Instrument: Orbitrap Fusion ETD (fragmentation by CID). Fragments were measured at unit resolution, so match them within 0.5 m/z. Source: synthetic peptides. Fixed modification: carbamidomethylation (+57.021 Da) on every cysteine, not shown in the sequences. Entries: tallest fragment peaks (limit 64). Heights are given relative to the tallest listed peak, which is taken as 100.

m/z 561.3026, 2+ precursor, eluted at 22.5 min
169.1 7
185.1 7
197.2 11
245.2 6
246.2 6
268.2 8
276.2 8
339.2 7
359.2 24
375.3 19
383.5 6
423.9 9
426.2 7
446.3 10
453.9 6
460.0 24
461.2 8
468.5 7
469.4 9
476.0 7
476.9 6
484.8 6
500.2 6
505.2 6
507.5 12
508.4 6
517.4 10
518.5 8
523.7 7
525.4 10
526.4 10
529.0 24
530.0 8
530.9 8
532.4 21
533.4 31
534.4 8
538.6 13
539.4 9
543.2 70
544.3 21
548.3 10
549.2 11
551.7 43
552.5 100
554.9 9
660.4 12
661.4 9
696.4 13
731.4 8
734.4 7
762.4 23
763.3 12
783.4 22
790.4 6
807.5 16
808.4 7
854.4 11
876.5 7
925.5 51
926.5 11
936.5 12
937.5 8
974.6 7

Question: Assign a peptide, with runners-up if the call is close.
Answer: PVAASYSAVTR (99%)

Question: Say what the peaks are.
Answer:
169.1 a2
197.2 b2
268.2 b3
276.2 y2
339.2 b4
375.3 y3
426.2 b5
446.3 y4
533.4 y5
534.4 y5 isotope
552.5 p-H2O++
696.4 y6
783.4 y7
854.4 y8
925.5 y9
926.5 y9 isotope

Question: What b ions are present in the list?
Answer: b2, b3, b4 and b5.